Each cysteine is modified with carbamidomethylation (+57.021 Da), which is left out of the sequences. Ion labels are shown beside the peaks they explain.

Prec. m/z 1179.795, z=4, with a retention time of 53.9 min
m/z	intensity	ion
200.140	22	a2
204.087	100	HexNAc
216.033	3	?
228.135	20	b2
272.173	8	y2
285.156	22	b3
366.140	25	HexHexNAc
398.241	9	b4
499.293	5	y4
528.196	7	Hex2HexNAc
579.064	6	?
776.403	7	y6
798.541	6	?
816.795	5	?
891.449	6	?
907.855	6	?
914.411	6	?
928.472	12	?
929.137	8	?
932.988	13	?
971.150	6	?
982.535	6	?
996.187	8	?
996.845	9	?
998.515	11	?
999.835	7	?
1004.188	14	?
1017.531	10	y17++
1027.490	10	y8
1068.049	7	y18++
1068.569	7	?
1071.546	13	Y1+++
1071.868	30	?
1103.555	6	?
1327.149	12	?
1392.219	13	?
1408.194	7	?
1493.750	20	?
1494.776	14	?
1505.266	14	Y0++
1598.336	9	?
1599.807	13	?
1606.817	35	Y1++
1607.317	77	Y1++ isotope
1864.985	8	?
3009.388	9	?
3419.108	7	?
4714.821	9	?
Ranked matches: {"NIGLYEN[Glycan:HexNAc6Hex3]ATAVHLTIQMLHNNYQVPR selected as M+2": 0.90}
Theoretical neutral mass: 4713.1638 Da

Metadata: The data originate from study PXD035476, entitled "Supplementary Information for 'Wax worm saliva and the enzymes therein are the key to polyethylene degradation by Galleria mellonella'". This one is from Galleria mellonella. The study asks whether wax worm (Galleria mellonella larva) saliva and its enzymes oxidize and depolymerize polyethylene. Saliva proteins were profiled by shotgun proteomics, and fractions from size exclusion and ion exchange chromatography were analysed to narrow down candidate oxidases. Sample conditions: material: saliva; time: larva; medium: beeswax. Proteins were proteolysed with trypsin. Instrument used: Q Exactive HF.